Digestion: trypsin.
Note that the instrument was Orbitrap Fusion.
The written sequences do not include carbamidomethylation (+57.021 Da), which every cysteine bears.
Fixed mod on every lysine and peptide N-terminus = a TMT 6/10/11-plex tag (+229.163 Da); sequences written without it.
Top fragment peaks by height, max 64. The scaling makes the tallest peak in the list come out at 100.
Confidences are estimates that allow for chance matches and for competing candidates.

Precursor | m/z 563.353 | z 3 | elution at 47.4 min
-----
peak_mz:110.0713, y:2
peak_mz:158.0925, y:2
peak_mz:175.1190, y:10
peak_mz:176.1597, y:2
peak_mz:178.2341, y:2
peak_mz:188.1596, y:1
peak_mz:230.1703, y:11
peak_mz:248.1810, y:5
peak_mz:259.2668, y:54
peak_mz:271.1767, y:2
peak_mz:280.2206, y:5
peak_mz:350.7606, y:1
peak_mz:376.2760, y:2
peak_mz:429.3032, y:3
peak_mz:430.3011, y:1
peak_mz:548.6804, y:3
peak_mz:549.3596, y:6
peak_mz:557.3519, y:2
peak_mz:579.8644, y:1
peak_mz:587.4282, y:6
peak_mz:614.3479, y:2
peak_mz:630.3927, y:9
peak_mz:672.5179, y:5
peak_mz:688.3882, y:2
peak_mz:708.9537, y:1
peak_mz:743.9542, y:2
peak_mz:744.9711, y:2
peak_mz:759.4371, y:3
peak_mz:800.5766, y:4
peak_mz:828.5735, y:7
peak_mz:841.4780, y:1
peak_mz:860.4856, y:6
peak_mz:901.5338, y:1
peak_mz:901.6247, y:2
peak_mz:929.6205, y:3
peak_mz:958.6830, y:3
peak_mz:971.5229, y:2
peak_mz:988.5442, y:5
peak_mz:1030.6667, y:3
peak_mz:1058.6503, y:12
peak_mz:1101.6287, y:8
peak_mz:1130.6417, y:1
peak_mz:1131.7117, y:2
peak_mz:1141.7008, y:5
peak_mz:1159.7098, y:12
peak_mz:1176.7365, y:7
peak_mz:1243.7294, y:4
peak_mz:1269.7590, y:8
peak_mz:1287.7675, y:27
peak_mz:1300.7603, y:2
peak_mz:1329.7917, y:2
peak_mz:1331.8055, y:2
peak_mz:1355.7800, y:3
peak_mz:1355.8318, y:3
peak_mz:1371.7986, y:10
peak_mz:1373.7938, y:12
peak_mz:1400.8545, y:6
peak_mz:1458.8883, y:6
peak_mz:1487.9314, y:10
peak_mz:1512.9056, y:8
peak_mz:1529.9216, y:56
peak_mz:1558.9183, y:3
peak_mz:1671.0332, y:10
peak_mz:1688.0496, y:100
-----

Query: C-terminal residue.
Residue: arginine (R).

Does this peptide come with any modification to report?
The answer is no.

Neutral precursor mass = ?
Take the m/z, subtract 1.00728, multiply what remains by 3, and you get 1687.037 Da.

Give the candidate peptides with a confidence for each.
KIQTETQLLR [99%]

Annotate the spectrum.
precursor+	1688.0496
b7+	1287.7675
b6+	1159.7098
intact tag	230.1703
y1+	175.1190
y5+	630.3927
y9+	1101.6287
b7-H2O+	1269.7590
b3+	828.5735
y7+	860.4856
b1+	587.4282
b8+	1400.8545
y8+	988.5442
a2+	672.5179
b6-H2O+	1141.7008
a3+	800.5766
b4+	929.6205
y6+	759.4371
a6+	1131.7117
y1-NH3+	158.0925
precursor-H2O+++	557.3519
a4+	901.6247
y2-NH3+	271.1767
y8-NH3+	971.5229
b2++	350.7606